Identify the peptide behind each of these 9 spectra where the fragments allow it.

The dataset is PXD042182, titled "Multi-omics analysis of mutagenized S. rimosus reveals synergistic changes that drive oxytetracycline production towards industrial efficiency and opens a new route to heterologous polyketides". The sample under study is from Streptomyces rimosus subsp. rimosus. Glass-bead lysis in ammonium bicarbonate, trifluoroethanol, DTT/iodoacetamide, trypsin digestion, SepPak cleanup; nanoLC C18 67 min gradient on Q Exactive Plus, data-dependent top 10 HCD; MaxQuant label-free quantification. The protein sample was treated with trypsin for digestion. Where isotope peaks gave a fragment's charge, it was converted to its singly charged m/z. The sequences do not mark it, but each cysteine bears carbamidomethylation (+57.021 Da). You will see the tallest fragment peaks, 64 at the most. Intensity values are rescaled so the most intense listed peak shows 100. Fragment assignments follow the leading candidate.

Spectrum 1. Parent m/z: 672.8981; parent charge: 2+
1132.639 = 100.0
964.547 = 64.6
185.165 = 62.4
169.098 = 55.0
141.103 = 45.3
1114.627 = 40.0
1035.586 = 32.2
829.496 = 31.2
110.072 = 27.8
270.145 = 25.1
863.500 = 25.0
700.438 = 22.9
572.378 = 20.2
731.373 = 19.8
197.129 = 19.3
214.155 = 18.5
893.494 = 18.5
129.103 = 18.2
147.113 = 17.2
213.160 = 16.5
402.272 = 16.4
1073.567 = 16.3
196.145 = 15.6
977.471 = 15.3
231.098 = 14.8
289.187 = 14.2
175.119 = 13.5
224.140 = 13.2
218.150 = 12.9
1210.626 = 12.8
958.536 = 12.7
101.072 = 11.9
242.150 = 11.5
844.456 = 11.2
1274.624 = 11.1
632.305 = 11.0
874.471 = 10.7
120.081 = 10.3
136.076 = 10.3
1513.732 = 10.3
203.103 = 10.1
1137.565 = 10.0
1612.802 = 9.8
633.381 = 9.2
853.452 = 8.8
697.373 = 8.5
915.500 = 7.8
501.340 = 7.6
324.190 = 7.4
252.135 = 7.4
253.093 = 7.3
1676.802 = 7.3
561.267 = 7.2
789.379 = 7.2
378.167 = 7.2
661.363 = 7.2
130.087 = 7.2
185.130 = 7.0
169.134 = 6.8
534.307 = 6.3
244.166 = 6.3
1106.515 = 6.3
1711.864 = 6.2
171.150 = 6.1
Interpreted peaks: 101.072 = Imm-Q | 129.103 = y1-H2O | 130.087 = y1-NH3 | 136.076 = Imm-Y | 141.103 = int PA-CO | 147.113 = y1 | 169.098 = int PA | 185.130 = int LA | 185.165 = a2 | 213.160 = b2 | 218.150 = y2 | 252.135 = int PAT-H2O | 270.145 = int PAT | 289.187 = y3 | 402.272 = y4 | 501.340 = y5 | 561.267 = int PATYQ | 572.378 = y6 | 632.305 = int PATYQA | 700.438 = y7 | 844.456 = b8 | 863.500 = y8 | 964.547 = y9 | 1035.586 = y10 | 1114.627 = y11-H2O | 1132.639 = y11
Peptide candidates:
1. VIPATYQAVLAAK: 99%
Formula: C63H105N15O17
Intensity explained: 60%
Taxon: Streptomyces rimosus
Precursor neutral mass: 1343.782 Da

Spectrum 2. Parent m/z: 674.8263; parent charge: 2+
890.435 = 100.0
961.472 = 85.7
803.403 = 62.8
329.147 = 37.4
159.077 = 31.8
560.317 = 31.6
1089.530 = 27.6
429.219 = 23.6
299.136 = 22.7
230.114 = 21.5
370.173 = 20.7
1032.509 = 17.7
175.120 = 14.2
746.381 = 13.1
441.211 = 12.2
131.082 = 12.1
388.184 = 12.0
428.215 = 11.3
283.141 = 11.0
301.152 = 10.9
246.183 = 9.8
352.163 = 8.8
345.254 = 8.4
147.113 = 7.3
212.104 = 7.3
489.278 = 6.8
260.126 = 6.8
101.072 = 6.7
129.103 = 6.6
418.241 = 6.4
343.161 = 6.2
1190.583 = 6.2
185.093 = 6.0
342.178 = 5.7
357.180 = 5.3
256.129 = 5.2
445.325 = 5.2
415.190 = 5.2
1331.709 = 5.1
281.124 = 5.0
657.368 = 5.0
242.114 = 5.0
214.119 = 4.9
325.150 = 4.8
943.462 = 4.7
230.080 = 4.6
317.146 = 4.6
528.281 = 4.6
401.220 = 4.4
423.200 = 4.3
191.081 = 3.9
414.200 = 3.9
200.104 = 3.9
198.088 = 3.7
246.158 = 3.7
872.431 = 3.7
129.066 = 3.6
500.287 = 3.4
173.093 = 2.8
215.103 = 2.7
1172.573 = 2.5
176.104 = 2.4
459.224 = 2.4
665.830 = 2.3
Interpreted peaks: 101.072 = int GA-CO | 129.066 = int GA | 131.082 = a2 | 159.077 = b2 | 173.093 = int AT | 175.120 = y1 | 200.104 = int GAA | 212.104 = int ATG-H2O | 230.114 = int ATG | 242.114 = b3-H2O | 246.158 = y2 | 260.126 = b3 | 299.136 = b4-H2O | 301.152 = int ATGA | 317.146 = b4 | 329.147 = int ADAA | 370.173 = b5-H2O | 388.184 = b5 | 401.220 = y4-NH3 | 418.241 = y4 | 441.211 = b6-H2O | 459.224 = b6 | 489.278 = y5 | 560.317 = y6 | 665.830 = prec-H2O(2+) | 746.381 = y8 | 803.403 = y9 | 872.431 = y10-H2O | 890.435 = y10 | 943.462 = y11-H2O | 961.472 = y11 | 1032.509 = y12 | 1089.530 = y13 | 1172.573 = y14-H2O | 1190.583 = y14
Peptide candidates:
1. SATGAASGADAATAAR: 99%
Formula: C52H89N19O23
Intensity explained: 77%
Taxon: Streptomyces rimosus
Precursor neutral mass: 1347.638 Da

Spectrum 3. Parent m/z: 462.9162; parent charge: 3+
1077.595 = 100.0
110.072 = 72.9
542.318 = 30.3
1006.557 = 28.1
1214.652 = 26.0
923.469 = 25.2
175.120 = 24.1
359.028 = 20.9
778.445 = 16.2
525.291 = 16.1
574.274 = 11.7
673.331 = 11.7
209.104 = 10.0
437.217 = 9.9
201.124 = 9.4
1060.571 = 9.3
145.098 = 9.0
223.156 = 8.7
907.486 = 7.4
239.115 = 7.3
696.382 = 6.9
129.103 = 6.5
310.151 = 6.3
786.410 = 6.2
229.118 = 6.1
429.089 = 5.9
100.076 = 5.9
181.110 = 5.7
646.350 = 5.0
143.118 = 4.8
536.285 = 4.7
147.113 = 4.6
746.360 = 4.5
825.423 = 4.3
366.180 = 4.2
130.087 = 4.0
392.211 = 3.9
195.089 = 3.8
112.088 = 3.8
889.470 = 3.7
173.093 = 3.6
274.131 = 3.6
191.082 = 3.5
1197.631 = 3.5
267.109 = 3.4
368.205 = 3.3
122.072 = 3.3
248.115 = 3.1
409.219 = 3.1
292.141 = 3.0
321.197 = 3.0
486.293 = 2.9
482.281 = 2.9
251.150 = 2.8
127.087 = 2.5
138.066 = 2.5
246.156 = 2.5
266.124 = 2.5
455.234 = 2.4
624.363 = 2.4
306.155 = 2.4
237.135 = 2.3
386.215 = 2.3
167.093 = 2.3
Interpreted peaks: 110.072 = Imm-H | 112.088 = Imm-R-NH3 | 145.098 = a2 | 173.093 = b2 | 175.120 = y1 | 181.110 = int HA-CO | 201.124 = int VE-CO | 209.104 = int HA | 229.118 = int VE | 237.135 = int HV | 239.115 = int TH | 267.109 = int EH | 292.141 = b3-H2O | 310.151 = b3 | 321.197 = y5(2+) | 366.180 = int VEH | 368.205 = int PNR | 409.219 = int THAV | 437.217 = int HAVE | 525.291 = y4-NH3 | 542.318 = y4 | 624.363 = y5-NH3 | 746.360 = b7 | 778.445 = y6 | 889.470 = y7-H2O | 907.486 = y7 | 1006.557 = y8 | 1060.571 = y9-NH3 | 1077.595 = y9 | 1197.631 = y10-NH3 | 1214.652 = y10
Peptide candidates:
1. ATHAVEHVPNRR: 99%
Formula: C58H95N23O17
Intensity explained: 70%
Taxon: Streptomyces rimosus
Precursor neutral mass: 1385.727 Da

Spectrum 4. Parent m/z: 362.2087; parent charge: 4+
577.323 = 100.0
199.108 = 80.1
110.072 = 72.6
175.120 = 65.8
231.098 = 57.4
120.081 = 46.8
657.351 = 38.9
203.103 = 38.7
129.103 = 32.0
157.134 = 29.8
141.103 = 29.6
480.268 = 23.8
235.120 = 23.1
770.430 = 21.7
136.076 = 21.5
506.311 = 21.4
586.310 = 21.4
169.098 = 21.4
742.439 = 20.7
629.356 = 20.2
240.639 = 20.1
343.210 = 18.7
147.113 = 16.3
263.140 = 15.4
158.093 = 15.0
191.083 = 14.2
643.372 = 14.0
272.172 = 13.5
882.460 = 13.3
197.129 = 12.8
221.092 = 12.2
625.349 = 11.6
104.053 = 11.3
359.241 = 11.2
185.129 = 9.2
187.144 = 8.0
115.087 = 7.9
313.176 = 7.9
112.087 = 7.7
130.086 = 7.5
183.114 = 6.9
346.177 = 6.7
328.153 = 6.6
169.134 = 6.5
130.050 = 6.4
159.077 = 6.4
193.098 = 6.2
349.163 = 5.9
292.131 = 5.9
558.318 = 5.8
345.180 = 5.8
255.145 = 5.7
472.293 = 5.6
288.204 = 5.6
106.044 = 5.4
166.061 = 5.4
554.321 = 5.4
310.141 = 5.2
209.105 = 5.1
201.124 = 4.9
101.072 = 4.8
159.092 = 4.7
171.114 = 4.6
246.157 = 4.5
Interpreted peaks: 110.072 = Imm-H | 112.087 = Imm-R-NH3 | 120.081 = Imm-F | 158.093 = y1-NH3 | 171.114 = b2 | 175.120 = y1 | 240.639 = y4(2+) | 255.145 = y2-NH3 | 272.172 = y2 | 343.210 = y3 | 480.268 = y4 | 577.323 = y5
Peptide candidates:
1. VARPGGFALPHAPR: 90%
Formula: C66H104N22O15
Intensity explained: 34%
Taxon: Streptomyces rimosus
Precursor neutral mass: 1444.806 Da

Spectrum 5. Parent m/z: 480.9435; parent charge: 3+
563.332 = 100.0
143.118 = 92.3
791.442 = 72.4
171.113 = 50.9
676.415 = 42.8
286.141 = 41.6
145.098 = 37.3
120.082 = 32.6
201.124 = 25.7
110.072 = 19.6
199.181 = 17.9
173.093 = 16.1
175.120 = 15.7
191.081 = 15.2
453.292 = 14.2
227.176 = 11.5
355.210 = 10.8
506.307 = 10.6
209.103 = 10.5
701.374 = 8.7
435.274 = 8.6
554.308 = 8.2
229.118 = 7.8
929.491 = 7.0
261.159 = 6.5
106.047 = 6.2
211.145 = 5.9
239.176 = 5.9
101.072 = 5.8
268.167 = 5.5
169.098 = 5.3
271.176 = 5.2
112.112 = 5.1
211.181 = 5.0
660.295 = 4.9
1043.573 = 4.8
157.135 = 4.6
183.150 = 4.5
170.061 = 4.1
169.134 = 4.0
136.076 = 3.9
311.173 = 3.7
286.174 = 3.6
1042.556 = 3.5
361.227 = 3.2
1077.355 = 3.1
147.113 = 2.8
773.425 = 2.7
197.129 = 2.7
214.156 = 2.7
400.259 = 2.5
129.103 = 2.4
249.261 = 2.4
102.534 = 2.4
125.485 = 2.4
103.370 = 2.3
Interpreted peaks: 101.072 = Imm-Q | 110.072 = Imm-H | 120.082 = Imm-F | 129.103 = y1-H2O | 145.098 = a2 | 147.113 = y1 | 173.093 = b2 | 201.124 = y2-NH3 | 268.167 = b3-H2O | 286.174 = b3 | 355.210 = y3 | 554.308 = y5 | 701.374 = y6 | 929.491 = y8
Peptide candidates:
1. TALILDIFAQHAK: 99%
Formula: C67H109N17O18
Intensity explained: 23%
Taxon: Streptomyces rimosus
Precursor neutral mass: 1439.809 Da

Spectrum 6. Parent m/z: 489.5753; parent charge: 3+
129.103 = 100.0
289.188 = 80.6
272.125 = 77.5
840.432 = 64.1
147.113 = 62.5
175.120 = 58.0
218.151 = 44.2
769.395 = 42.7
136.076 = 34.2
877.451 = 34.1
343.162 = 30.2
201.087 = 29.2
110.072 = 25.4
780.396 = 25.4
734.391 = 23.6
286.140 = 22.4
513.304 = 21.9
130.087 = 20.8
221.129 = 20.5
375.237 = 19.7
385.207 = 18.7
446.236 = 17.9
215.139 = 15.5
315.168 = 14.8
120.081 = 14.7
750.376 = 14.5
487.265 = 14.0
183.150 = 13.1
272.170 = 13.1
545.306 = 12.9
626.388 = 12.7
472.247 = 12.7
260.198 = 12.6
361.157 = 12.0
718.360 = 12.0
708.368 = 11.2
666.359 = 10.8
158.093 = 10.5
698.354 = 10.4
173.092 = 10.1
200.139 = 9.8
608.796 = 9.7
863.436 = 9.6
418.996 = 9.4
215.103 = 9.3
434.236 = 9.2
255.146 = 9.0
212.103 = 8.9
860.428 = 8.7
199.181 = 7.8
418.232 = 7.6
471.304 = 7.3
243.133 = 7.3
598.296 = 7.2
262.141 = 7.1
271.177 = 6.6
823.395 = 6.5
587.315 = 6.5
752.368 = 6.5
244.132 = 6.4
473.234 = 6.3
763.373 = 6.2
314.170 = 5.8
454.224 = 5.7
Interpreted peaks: 136.076 = Imm-Y | 158.093 = y1-NH3 | 173.092 = b3(2+) | 175.120 = y1 | 446.236 = y4 | 545.306 = y5 | 708.368 = y6
Peptide candidates:
1. TKDGEEVYVEAAR: 90%
Formula: C62H99N17O24
Intensity explained: 12%
Taxon: Streptomyces rimosus
Precursor neutral mass: 1465.704 Da

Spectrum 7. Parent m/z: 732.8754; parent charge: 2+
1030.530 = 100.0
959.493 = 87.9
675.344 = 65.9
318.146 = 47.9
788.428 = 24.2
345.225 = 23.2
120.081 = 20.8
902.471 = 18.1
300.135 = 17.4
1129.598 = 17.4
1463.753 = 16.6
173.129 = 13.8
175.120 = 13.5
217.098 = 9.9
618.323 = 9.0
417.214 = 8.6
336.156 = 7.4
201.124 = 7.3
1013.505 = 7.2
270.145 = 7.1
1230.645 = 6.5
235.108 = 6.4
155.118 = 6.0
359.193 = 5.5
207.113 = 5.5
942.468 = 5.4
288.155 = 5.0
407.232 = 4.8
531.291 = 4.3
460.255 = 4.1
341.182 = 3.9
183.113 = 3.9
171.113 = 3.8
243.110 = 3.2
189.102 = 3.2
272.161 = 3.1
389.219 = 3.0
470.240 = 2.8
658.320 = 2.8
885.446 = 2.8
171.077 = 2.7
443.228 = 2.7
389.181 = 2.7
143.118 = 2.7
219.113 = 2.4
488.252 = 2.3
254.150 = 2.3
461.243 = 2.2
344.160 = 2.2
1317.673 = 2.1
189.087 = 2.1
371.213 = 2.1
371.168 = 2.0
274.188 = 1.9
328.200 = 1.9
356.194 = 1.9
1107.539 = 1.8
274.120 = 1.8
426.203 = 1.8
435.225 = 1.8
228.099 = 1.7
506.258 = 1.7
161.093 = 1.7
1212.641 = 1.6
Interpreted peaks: 120.081 = Imm-F | 143.118 = int VA-CO | 161.093 = int ST-CO | 171.077 = int ST-H2O | 171.113 = int VA | 173.129 = int TV-CO | 175.120 = y1 | 183.113 = int TV-H2O | 189.087 = int ST | 201.124 = int TV | 207.113 = a2 | 217.098 = b2-H2O | 235.108 = b2 | 243.110 = int AGN | 254.150 = int TVA-H2O | 270.145 = int STV-H2O | 272.161 = int TVA | 274.188 = y2 | 288.155 = int STV | 318.146 = b3-H2O | 328.200 = y3-NH3 | 336.156 = b3 | 345.225 = y3 | 356.194 = int AGNL | 359.193 = int STVA | 407.232 = a4 | 417.214 = b4-H2O | 435.225 = b4 | 443.228 = y4-NH3 | 460.255 = y4 | 488.252 = b5-H2O | 506.258 = b5 | 531.291 = y5 | 618.323 = y6 | 658.320 = y7-NH3 | 675.344 = y7 | 788.428 = y8 | 885.446 = y9-NH3 | 902.471 = y9 | 942.468 = y10-NH3 | 959.493 = y10 | 1013.505 = y11-NH3 | 1030.530 = y11 | 1129.598 = y12 | 1212.641 = y13-H2O | 1230.645 = y13 | 1317.673 = y14
Peptide candidates:
1. FSTVAGNLGSADAVR: 99%
Formula: C62H101N19O22
Intensity explained: 89%
Taxon: Streptomyces rimosus
Precursor neutral mass: 1463.736 Da

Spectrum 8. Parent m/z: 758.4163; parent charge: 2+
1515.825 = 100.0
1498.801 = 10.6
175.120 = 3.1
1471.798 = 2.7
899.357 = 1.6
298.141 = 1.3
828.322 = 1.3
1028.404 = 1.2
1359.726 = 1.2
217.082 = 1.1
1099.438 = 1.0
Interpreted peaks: 175.120 = y1 | 1359.726 = y13 | 1515.825 = prec
Peptide candidates:
1. RGENTISVTGNVLR: 60%
Precursor neutral mass: 1514.818 Da

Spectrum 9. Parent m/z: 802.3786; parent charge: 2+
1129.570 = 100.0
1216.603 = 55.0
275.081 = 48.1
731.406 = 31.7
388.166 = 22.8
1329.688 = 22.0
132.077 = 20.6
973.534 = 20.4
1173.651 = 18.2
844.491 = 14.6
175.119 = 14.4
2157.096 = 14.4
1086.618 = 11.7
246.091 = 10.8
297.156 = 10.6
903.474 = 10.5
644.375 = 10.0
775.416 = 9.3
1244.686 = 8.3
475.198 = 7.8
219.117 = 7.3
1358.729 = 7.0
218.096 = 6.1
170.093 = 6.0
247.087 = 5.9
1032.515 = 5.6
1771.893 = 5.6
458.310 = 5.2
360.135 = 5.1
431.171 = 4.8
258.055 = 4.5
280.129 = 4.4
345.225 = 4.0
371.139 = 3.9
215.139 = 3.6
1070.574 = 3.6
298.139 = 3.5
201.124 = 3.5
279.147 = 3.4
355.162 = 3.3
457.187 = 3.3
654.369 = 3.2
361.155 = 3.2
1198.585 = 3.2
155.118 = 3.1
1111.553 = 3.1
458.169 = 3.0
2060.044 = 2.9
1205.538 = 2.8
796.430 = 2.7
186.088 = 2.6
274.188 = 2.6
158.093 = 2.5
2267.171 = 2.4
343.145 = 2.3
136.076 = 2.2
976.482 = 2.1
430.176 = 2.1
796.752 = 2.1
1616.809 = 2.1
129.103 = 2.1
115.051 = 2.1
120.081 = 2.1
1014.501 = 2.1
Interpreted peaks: 158.093 = y1-NH3 | 175.119 = y1 | 201.124 = int LS | 247.087 = a2 | 258.055 = b2-NH3 | 274.188 = y2 | 275.081 = b2 | 343.145 = int CLS-H2O | 345.225 = y3 | 355.162 = int PEQ | 361.155 = int CLS | 371.139 = b3-NH3 | 388.166 = b3 | 457.187 = b4-H2O | 458.169 = b4-NH3 | 458.310 = y4 | 475.198 = b4 | 644.375 = y6 | 775.416 = y7 | 903.474 = y8 | 1014.501 = y9-H2O | 1032.515 = y9 | 1111.553 = y10-H2O | 1129.570 = y10 | 1198.585 = y11-H2O | 1216.603 = y11 | 1329.688 = y12
Peptide candidates:
1. NCLSPEQMGELAVR: 99%
Formula: C65H110N20O23S2
Intensity explained: 58%
Taxon: Streptomyces rimosus
Precursor neutral mass: 1602.743 Da